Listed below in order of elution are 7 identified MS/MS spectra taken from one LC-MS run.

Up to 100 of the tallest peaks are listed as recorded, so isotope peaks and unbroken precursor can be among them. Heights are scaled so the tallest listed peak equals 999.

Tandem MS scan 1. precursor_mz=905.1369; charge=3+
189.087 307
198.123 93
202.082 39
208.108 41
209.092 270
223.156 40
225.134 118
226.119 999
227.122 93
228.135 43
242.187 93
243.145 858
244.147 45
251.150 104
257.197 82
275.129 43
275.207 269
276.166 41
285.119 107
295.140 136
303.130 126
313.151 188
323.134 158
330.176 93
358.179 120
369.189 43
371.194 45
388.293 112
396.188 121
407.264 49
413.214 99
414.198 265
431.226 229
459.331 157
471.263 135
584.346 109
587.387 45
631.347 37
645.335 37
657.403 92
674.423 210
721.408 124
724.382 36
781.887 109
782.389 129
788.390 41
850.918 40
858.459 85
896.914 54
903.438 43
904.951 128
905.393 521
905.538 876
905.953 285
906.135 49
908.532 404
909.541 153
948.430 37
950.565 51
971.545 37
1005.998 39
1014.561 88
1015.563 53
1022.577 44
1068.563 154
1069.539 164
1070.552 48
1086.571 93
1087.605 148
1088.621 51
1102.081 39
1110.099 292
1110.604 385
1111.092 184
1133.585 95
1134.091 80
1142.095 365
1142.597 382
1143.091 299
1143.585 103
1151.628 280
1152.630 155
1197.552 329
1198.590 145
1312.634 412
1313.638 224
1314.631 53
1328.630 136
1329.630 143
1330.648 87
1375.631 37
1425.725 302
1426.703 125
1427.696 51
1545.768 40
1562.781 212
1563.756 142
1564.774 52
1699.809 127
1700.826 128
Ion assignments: y2 +KK (275.207), y3 +L (388.293), y4 +A (459.331), y5 +Q (587.387), y6 +S (674.423), y8 +PH (908.532), y9 +C[Carbamidomethyl] (1068.563), y11 +DE (1312.634), y12 +L (1425.725), y13 +H (1562.781), y13 2+ (781.887), y14 +H (1699.809), y19 2+ (1142.095), b2 +TS (189.087), b3 +N (303.130), b4 +K (431.226), b7 +PLM[Oxidation] (788.390), b9 +II (1014.561), b10 +H (1151.628), b15 2+ (903.438), y2-H2O (257.197), y6-NH3 (657.403), y13-NH3 (1545.768), y19-CH4SO 2+ (1110.099), y19-NH3 2+ (1133.585), b3-H2O (285.119), b4-H2O (413.214), b4-NH3 (414.198), b9-CH4SO (950.565), internal SN (202.082), internal IH-CO (223.156), internal LK (242.187), internal NK (243.145), internal IH (251.150), internal SNK (330.176), internal PLM[Oxidation] (358.179), internal PLM[Oxidation]I (471.263), internal PLM[Oxidation]II (584.346), internal PLM[Oxidation]IIH (721.408), internal NK M+1 (244.147), y13 2+ M+1 (782.389), y8 M+1 (909.541), b9 M+1 (1015.563), y19-CH4SO 2+ M+1 (1110.604), y19-NH3 2+ M+1 (1134.091), y19 2+ M+1 (1142.597), y19 2+ M+2 (1143.091), y19 2+ M+3 (1143.585), b10 M+1 (1152.630), y11 M+1 (1313.638), y11 M+2 (1314.631), y14 M+1 (1700.826)
Possible peptides: {"TSNKPLM[Oxidation]IIHHLDEC[Carbamidomethyl]PHSQALKK": "confident, 99%"}
Chemical formula: C117H193N35O35S2; Protein match: Anterior gradient protein 2 homolog (AGR2, O95994); Species: Homo sapiens

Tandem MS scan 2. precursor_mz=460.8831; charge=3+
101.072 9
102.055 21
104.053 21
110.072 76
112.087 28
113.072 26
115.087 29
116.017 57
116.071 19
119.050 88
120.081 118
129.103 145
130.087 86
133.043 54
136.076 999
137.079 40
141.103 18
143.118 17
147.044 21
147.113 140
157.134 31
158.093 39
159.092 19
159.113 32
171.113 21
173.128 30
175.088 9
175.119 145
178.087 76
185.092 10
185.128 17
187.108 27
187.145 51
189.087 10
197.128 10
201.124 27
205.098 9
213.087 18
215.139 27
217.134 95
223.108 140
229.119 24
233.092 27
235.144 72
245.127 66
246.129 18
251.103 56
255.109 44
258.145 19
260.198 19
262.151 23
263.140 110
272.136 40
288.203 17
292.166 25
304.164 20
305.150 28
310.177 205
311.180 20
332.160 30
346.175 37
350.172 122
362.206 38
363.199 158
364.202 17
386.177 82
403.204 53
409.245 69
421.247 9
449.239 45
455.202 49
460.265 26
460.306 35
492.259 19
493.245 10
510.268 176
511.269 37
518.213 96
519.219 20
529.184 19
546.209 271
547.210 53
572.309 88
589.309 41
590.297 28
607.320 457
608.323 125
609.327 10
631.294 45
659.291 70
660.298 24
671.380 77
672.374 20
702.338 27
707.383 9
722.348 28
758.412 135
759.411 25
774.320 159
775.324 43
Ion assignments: y1 +R (175.119), y2 +S (262.151), y3 +T (363.199), y4 +F (510.268), y5 +P (607.320), y5 2+ (304.164), y6 +D (722.348), b2 +DR (272.136), b3 +N (386.177), b4 +C[Carbamidomethyl] (546.209), b5 +L (659.291), b6 +D (774.320), y1-NH3 (158.093), y2-NH3 (245.127), y3-NH3 (346.175), y4-H2O (492.259), y4-NH3 (493.245), y5-H2O (589.309), y5-NH3 (590.297), b2-NH3 (255.109), b4-NH3 (529.184), a4 (518.213), a5 (631.294), imm. R-NH3 (112.087), imm. F (120.081), imm. C(cam) (133.043), y2-NH3 M+1 (246.129), y3 M+1 (364.202), y4 M+1 (511.269), a4 M+1 (519.219), b4 M+1 (547.210), y5 M+1 (608.323), y5 M+2 (609.327), b5 M+1 (660.298), b6 M+1 (775.324)
Possible peptides: {"DRNC[Carbamidomethyl]LDPFTSR": "confident, 99%"}
Chemical formula: C56H89N19O20S; Protein match: Chaperone Ric-8A (RIC8A, Q9NPQ8); Species: Homo sapiens

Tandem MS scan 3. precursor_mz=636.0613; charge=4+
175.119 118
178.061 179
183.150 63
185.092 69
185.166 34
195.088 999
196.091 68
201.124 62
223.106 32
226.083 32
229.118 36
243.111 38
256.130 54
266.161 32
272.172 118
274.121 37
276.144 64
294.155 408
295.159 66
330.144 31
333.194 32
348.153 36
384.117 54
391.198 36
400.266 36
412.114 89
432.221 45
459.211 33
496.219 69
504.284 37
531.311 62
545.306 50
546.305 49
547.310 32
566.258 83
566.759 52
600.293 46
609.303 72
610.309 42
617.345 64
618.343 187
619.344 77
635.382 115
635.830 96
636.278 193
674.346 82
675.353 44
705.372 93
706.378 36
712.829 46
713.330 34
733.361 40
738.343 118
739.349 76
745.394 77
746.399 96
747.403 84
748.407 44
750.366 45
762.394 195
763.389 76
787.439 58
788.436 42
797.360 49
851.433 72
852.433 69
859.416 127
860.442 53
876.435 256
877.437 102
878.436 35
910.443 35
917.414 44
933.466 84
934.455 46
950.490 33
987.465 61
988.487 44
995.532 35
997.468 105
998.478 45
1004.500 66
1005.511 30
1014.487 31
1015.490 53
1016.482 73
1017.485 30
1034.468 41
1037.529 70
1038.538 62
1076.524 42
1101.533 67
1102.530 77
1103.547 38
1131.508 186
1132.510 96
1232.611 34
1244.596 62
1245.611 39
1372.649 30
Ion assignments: y1 +R (175.119), y2 +P (272.172), y3 +K (400.266), y4 +M (531.311), y4 2+ (266.161), y5 +S (618.343), y6 +S (705.372), y7 +G (762.394), y8 +N (876.435), y9 +Q (1004.500), y11 +DL (1232.611), b2 +GH (195.088), b3 +V (294.155), b13 2+ (712.829), y8-NH3 (859.416), y9-NH3 (987.465), b3-H2O (276.144), b9-H2O (917.414), b9-H2O 2+ (459.211), b19-NH3 2+ (997.468), internal PS (185.092), internal DL-CO (201.124), internal DL (229.118), internal QN (243.111), b2 M+1 (196.091), b3 M+1 (295.159), y5 M+1 (619.344), y6 M+1 (706.378), b13 2+ M+1 (713.330), y8 M+1 (877.437), y8 M+2 (878.436), y9 M+1 (1005.511)
Possible peptides: {"GHVPSDADRFQVDLQNGSSMKPR": "confident, 99%"}
Chemical formula: C106H169N35O36S; Protein match: Galectin-8 (LGALS8, O00214); Species: Homo sapiens

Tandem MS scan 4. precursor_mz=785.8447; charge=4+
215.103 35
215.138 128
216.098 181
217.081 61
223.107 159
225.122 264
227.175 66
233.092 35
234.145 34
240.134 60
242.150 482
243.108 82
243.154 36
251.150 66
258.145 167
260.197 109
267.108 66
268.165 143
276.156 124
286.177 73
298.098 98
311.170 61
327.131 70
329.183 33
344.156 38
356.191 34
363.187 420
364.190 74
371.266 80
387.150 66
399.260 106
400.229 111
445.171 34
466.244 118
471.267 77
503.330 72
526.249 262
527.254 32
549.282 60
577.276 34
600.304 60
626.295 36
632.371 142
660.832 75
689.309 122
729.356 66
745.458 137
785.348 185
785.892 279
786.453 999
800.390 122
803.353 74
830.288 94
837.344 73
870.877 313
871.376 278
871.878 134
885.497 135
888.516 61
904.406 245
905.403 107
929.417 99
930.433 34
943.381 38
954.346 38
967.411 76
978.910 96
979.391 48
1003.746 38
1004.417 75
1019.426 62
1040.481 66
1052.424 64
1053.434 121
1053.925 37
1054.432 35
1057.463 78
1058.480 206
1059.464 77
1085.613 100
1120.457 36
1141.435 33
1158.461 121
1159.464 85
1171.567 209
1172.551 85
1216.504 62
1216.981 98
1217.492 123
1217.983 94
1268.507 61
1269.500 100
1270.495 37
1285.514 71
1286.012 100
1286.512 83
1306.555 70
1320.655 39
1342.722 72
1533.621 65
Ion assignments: y2 +EK (276.156), y3 +S (363.187), y4 +Y (526.249), y5 +Y (689.309), y6 +N (803.353), y7 +T (904.406), y8 +D (1019.426), y9 +T (1120.457), y10 +W (1306.555), y13 2+ +YRD (870.877), y15 2+ +TD (978.910), y19 2+ (1216.981), y20 2+ +H (1285.514), b2 +IQ (242.150), b3 +N (356.191), y2-H2O (258.145), b2-NH3 (225.122), internal NTL-H2O (311.170), internal NTL (329.183), internal QNT (344.156), b2 M+1 (243.154), y3 M+1 (364.190), y4 M+1 (527.254), y13 2+ M+1 (871.376), y13 2+ M+2 (871.878), y7 M+1 (905.403), y19 2+ M+1 (1217.492), y19 2+ M+2 (1217.983), y20 2+ M+1 (1286.012), y20 2+ M+2 (1286.512)
Possible peptides: {"IQNTLHC[Carbamidomethyl]C[Carbamidomethyl]GVTDYRDWTDTNYYSEK at M+1": "fairly confident, 90%"}
Chemical formula: C134H195N37O47S2; Protein match: Tetraspanin-6 (TSPAN6, O43657); Species: Homo sapiens

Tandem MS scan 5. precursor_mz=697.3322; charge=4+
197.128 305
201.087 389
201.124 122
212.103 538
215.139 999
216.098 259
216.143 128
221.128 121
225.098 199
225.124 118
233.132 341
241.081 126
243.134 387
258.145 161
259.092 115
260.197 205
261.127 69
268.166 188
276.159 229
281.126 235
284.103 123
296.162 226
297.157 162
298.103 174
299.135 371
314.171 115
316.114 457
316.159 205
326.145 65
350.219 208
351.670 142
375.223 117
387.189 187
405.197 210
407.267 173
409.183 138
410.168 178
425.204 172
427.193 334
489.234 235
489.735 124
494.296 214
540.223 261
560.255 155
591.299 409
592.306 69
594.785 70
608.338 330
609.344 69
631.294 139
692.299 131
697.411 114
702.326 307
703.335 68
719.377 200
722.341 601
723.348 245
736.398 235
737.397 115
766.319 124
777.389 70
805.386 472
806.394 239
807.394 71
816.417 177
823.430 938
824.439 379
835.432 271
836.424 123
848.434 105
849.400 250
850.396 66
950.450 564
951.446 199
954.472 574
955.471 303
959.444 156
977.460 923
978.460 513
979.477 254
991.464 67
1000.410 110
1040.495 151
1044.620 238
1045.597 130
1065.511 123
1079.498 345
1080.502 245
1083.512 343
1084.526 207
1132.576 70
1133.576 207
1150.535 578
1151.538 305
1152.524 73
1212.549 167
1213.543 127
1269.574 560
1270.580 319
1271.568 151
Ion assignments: y2 +IK (260.197), y3 +F (407.267), y4 +S (494.296), y5 +N (608.338), y6 +Q (736.398), y7 +S (823.430), y8 +M (954.472), y9 +E (1083.512), y10 +E (1212.549), y11 +G (1269.574), b2 +HS (225.098), b3 +T (326.145), b4 2+ +P (212.103), b5 +H (560.255), b6 +A (631.294), b7 +A (702.326), b7 2+ (351.670), b8 +F (849.400), b8 2+ (425.204), b9 +Q (977.460), b9 2+ (489.234), b11 2+ +PN (594.785), y5-NH3 2+ (296.162), y6-NH3 (719.377), y9-H2O (1065.511), b9-H2O (959.444), internal PNS-H2O (281.126), internal GEE-H2O (298.103), internal PNS (299.135), internal GEE (316.114), internal QPNS (427.193), b9 2+ M+1 (489.735), y5 M+1 (609.344), b7 M+1 (703.335), y6 M+1 (737.397), y7 M+1 (824.439), b8 M+1 (850.396), y8 M+1 (955.471), b9 M+1 (978.460), y10 M+1 (1213.543), y11 M+1 (1270.580)
Possible peptides: {"HSTPHAAFQPNSQIGEEMSQNSFIK at M+1": "fairly confident, 90%"}
Chemical formula: C120H181N35O40S; Protein match: Apoptotic chromatin condensation inducer in the nucleus (ACIN1, Q9UKV3); Species: Homo sapiens

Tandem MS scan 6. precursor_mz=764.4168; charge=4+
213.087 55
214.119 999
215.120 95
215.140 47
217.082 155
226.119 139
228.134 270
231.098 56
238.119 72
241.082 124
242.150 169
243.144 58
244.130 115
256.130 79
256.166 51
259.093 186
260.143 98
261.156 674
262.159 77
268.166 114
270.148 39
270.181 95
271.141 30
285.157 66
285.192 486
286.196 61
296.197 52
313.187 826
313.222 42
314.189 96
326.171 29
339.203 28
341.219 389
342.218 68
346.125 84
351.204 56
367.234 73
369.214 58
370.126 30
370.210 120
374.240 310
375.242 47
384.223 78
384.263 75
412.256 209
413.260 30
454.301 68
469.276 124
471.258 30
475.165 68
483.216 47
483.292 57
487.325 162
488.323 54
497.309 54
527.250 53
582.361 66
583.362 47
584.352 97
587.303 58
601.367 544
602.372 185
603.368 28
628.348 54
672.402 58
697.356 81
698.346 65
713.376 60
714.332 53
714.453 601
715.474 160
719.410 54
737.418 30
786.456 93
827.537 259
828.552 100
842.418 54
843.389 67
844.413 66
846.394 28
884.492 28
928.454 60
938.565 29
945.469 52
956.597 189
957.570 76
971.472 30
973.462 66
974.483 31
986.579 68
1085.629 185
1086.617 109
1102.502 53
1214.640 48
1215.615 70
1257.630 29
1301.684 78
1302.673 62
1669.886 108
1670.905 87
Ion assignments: y2 +NK (261.156), y3 +I (374.240), y4 +L (487.325), y5 +N (601.367), y6 +L (714.453), y7 +L (827.537), y9 +EE (1085.629), y11 +SE (1301.684), y15 (1669.886), b3 +AAA (214.119), b4 +V (313.187), b5 +V (412.256), b6 +G (469.276), b7 +I (582.361), y2-H2O (243.144), y2-NH3 (244.130), y8-H2O (938.565), a4 (285.192), a5 (384.263), internal ET-H2O (213.087), internal TI (215.140), internal SE (217.082), internal IN (228.134), internal ET (231.098), internal PAS-H2O (238.119), internal EE-H2O (241.082), internal AAV (242.150), internal PAS (256.130), internal VVG (256.166), internal EE (259.093), internal MK (260.143), internal AVV (270.181), internal GIN (285.157), internal LLN (341.219), internal SEE (346.125), internal PASI (369.214), internal VGIN (384.223), internal LLNL (454.301), internal SEEE (475.165), b3 M+1 (215.120), y2 M+1 (262.159), a4 M+1 (286.196), b4 M+1 (314.189), internal LLN M+1 (342.218), y3 M+1 (375.242), b5 M+1 (413.260), b7 M+1 (583.362), y5 M+1 (602.372)
Possible peptides: {"AAAVVGINSETIMKPASISEEELLNLINK": "confident, 99%"}
Chemical formula: C133H228N34O45S; Protein match: Bifunctional methylenetetrahydrofolate dehydrogenase/cyclohydrolase, mitochondrial (MTHFD2, P13995); Species: Homo sapiens

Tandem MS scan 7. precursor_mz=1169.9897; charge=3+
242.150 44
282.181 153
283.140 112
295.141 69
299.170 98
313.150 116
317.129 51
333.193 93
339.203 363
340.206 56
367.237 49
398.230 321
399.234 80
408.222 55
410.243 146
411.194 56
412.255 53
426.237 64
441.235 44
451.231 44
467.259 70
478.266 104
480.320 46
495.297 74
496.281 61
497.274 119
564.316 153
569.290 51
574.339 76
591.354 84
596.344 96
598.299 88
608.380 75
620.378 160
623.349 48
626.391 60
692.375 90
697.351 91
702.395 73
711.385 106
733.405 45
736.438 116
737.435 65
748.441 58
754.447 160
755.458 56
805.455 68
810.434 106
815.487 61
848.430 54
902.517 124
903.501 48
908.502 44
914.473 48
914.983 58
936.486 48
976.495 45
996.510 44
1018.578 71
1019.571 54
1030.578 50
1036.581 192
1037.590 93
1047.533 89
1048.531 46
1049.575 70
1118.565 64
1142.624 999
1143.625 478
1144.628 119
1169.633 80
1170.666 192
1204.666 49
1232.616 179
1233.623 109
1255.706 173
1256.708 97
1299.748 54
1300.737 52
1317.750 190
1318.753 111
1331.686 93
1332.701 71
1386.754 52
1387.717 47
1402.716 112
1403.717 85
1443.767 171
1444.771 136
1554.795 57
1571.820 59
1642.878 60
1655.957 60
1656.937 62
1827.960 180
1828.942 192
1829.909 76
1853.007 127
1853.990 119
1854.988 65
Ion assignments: y2 +WK (333.193), y4 +QL (574.339), y5 +Q (702.395), y6 +L (815.487), y9 +PTE (1142.624), y10 +I (1255.706), y11 +M (1386.754), y12 +G (1443.767), y13 +Q (1571.820), y14 +A (1642.878), y16 +PL (1853.007), b3 +QGL (299.170), b4 +L (412.255), b6 +TI (626.391), b7 +Q (754.447), b10 +PGQ (1036.581), b12 +PA (1204.666), b13 +L (1317.750), b16 +PLQ (1655.957), y13-NH3 (1554.795), b5-H2O (495.297), b5-NH3 (496.281), b6-H2O (608.380), b7-H2O (736.438), b10-H2O (1018.578), b13-H2O (1299.748), internal PAL (282.181), internal QPG (283.140), internal QGM (317.129), internal IQP (339.203), internal QPAL (410.243), internal IPTE (441.235), internal PGQPA (451.231), internal PLAQG (467.259), internal PGQPAL (564.316), internal PTELQ (569.290), internal PLAQGM (598.299), internal PALPLQ (620.378), internal PTELQQ (697.351), internal IQP M+1 (340.206), b7-H2O M+1 (737.435), b10 M+1 (1037.590), y9 M+1 (1143.625), y9 M+2 (1144.628), y10 M+1 (1256.708), b13 M+1 (1318.753), y12 M+1 (1444.771)
Possible peptides: {"QGLLTIQPGQPALPLQPLAQGMIPTELQQLWK": "confident, 99%"}
Chemical formula: C161H263N41O44S; Protein match: Forkhead box protein P1 (FOXP1, Q9H334); Species: Homo sapiens

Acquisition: Taxon: Homo sapiens. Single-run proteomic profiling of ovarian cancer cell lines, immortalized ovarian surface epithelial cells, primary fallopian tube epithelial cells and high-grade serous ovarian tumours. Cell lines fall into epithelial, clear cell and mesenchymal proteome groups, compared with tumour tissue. Sample details: material: cell line; strain: OVCAR5. Proteins were digested with trypsin. Ion dissociation was performed by HCD.